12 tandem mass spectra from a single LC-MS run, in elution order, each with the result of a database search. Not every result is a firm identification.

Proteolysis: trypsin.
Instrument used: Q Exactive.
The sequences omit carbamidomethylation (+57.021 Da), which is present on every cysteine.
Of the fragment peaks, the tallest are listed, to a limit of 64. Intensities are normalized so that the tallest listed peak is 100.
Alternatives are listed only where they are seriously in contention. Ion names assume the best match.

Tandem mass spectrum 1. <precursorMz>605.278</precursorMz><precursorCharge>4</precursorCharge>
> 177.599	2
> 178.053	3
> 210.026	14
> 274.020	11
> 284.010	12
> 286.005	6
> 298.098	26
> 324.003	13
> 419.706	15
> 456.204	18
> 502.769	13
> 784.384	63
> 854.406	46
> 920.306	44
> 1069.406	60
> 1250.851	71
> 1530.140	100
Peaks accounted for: nothing assigned
Peptide candidates: unassigned

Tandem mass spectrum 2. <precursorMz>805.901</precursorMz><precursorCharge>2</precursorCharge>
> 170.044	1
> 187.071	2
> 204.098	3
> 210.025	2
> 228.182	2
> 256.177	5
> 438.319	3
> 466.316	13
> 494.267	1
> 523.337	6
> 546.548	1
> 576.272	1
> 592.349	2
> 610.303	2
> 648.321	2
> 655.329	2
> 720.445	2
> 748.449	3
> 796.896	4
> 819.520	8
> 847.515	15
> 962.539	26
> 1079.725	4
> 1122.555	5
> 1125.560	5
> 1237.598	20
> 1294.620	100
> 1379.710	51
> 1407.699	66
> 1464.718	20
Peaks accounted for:
204.10	y2 +GQ
256.18	b2 +RV
466.32	b4 +PI
523.34	b5 +G
748.45	b7 +PQ
847.52	b8 +V
962.54	b9 +D
1122.56	b10 +C
1237.60	b11 +D
1294.62	b12 +G
1407.70	b13 +I
1464.72	b14 +G
187.07	y2-NH3
610.30	b11-H2O++
228.18	a2
438.32	a4
819.52	a8
1379.71	a13
796.90	p-H2O++
592.35	int PIGPQV
Peptide candidates:
  RVPIGPQVDCDGIGQ	confident

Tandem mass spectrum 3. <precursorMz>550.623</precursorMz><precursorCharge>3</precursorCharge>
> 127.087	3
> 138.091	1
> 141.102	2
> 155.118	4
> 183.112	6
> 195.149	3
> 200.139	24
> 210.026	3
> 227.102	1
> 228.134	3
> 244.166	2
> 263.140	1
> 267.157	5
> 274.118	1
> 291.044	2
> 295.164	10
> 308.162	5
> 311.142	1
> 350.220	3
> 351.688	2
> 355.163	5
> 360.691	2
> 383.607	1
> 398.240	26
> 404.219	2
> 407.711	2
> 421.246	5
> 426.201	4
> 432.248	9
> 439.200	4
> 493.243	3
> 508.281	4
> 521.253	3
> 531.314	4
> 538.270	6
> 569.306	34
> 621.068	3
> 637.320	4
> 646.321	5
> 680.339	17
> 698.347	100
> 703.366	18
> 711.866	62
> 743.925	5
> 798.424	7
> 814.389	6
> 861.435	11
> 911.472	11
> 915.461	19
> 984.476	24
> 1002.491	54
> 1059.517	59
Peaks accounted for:
244.17	y2 +PK
398.24	y4 +PG
569.31	y6 +GN
698.35	y7 +E
911.47	y10 +GGV
404.22	y13+++ +VVT
439.20	b3 +QYF
538.27	b4 +V
680.34	y7-H2O
274.12	b2-H2O
Peptide candidates:
  QYFVVTGGVEGNPGPK via the M+1 peak	fairly confident

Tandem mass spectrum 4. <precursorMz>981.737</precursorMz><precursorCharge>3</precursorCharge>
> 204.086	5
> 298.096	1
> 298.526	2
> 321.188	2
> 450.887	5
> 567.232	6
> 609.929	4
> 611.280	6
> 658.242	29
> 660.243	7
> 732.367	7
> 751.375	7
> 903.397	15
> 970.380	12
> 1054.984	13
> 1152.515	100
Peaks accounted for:
732.37	y6
1152.52	y9 +PCY
658.24	b5
298.10	int CH
Peptide candidates:
  TCHCVPPGTSGNYEACPCYFNLTTH	tentative

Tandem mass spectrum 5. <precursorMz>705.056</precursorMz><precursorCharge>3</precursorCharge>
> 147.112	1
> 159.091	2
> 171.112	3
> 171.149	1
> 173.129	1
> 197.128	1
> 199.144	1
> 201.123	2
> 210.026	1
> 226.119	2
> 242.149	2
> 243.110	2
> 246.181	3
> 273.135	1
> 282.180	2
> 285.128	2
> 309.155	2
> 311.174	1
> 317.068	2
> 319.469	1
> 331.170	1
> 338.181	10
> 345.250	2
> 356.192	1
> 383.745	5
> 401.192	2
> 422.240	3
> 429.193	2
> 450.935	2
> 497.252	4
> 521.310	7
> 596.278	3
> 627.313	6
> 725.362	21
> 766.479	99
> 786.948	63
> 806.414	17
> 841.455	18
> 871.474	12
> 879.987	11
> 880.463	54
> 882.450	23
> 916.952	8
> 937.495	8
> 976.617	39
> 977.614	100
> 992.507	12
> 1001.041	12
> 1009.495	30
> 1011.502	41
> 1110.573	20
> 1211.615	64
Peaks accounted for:
147.11	y1 +K
246.18	y2 +V
345.25	y3 +V
173.13	y3++
766.48	y7
383.75	y7++
976.62	y9 +PL
171.11	b2 +IG
242.15	b3 +A
356.19	b4 +N
338.18	b4-H2O
243.11	int GAN
309.16	int PPN
422.24	int LPPN
521.31	int PPNIV
159.09	immonium W
Peptide candidates:
  IGANWGTQATHPLPPNIVVK	fairly confident

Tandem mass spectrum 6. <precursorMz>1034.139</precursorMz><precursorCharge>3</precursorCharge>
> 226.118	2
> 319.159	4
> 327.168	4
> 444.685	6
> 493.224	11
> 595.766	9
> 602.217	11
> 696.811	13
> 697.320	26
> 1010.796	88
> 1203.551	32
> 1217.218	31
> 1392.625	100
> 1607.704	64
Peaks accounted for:
319.16	y3 +N(deam)GK
493.22	y5 +SS
696.81	y13++
1607.70	y15 +TN
226.12	b3 +APG
327.17	b4 +T
602.22	b6 +CD
1392.63	b14
595.77	y11-H2O++
Peptide candidates:
  APGTCDFTGVATITTTNPSHGTCLFSSN(deam)GK	fairly confident

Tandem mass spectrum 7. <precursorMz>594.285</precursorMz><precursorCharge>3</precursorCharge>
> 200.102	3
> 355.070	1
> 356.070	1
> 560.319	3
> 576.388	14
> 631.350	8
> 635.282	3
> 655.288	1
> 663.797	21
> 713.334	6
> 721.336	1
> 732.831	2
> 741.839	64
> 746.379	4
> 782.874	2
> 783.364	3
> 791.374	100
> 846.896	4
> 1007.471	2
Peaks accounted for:
560.32	y5
631.35	y6 +A
635.28	y11++
663.80	y12++ +G
713.33	y13++ +V
741.84	y14++ +G
791.37	y15++ +V
200.10	b2 +AQ
655.29	y12-NH3++
732.83	y14-H2O++
846.90	y16-NH3++
Peptide candidates:
  AQVGVGPMSWDANLASR plus a sodium ion in place of a proton (+21.982 Da), site not determined	tentative

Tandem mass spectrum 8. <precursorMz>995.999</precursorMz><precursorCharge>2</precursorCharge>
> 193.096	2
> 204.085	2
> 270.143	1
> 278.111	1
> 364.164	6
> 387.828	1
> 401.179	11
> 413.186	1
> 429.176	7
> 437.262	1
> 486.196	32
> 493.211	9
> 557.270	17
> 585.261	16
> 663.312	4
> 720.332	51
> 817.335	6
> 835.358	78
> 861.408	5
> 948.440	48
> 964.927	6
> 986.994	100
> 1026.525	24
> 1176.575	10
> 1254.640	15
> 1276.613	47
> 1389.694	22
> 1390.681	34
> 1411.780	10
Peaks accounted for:
364.16	y3 +CGK
493.21	y4 +E
663.31	y6 +GI
720.33	y7 +G
835.36	y8 +N(deam)
948.44	y9 +I
1276.61	y12 +TNI
1389.69	y13 +I
429.18	b4-NH3
486.20	b5-NH3
585.26	b6-NH3
1026.53	b10-NH3
1254.64	b12-NH3
986.99	p-H2O++
278.11	int GYG
Peptide candidates:
  QPGYGVITNIIN(deam)GGIECGK	fairly confident

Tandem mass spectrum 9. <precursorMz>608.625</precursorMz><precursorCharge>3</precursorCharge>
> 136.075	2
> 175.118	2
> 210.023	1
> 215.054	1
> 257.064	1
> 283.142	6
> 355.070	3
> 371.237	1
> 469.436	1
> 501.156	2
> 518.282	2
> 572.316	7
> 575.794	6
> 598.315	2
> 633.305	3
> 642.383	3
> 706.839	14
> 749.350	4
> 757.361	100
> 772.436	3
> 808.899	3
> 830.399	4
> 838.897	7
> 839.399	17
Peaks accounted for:
175.12	y1 +R
371.24	y3 +PV
572.32	y5 +SN
772.44	y7 +TV
575.79	y10++ +D(na)LQ
633.31	y11++ +D
706.84	y12++ +F
757.36	y13++ +T
838.90	y14++ +Y
283.14	a2
501.16	int TFDD(na)
136.08	immonium Y
Peptide candidates:
  FYTFDDLQTVSNPVR and a sodium ion in place of a proton (+21.982 Da), position not fixed by the fragments	fairly confident

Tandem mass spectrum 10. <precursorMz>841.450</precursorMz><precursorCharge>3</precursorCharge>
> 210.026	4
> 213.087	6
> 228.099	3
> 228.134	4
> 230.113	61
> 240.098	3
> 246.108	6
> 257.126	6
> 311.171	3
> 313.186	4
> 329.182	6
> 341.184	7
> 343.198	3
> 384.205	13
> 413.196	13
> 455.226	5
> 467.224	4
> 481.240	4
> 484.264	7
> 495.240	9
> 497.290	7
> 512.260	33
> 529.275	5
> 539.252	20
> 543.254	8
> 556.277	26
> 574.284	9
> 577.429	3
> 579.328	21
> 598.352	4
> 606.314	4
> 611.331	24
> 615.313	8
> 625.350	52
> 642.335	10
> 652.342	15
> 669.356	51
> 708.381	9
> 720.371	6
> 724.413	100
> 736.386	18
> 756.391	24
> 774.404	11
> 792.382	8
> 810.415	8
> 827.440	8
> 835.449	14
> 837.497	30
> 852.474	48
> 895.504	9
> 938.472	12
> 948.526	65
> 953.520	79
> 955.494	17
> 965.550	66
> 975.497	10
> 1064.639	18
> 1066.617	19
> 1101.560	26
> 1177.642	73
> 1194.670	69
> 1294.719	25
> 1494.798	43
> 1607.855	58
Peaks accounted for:
230.11	y2 +PN
343.20	y3 +L
579.33	y5 +HV
953.52	y8 +VQF
1066.62	y9 +L
1194.67	y10 +Q
246.11	b3 +SGT
574.28	b6 +INT
774.40	b8 +LS
1101.56	b11 +AQQ
213.09	y2-NH3
1177.64	y10-NH3
228.10	b3-H2O
341.18	b4-H2O
455.23	b5-H2O
556.28	b6-H2O
669.36	b7-H2O
756.39	b8-H2O
827.44	b9-H2O
955.49	b10-H2O
835.45	p-H2O+++
311.17	int TIN-H2O
329.18	int TIN
384.21	int FHV
413.20	int QFH
497.29	int FHVL
512.26	int VQFH
Peptide candidates:
  SGTINTLSAQQQVQLVQFHVLPN	fairly confident

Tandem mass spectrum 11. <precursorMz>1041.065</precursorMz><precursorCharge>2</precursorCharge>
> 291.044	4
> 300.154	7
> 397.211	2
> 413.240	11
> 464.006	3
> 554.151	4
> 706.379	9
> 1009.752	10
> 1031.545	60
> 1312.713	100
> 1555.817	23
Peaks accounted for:
706.38	y6
1031.55	y9 +PEV
1312.71	y12 +PLA
1555.82	y14 +NE
300.15	b3 +AVE
413.24	b4 +L
397.21	int APEV
Peptide candidates:
  AVELINEPLAPEVTLDMVK	fairly confident

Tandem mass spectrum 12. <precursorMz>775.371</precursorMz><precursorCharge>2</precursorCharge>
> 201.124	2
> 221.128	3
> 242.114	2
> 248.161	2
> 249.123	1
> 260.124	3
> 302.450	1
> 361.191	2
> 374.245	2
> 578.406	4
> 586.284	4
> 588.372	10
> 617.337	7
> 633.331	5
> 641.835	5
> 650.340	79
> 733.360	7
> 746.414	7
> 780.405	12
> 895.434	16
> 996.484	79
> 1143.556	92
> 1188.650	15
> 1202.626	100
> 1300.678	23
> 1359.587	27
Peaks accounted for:
633.33	y6
780.41	y7 +F
895.43	y8 +D
996.48	y9 +T
1143.56	y10 +F
260.12	b3 +SAT
242.11	b3-H2O
221.13	int TF-CO
249.12	int TF
Peptide candidates:
  SATFFTDFANAMVK	fairly confident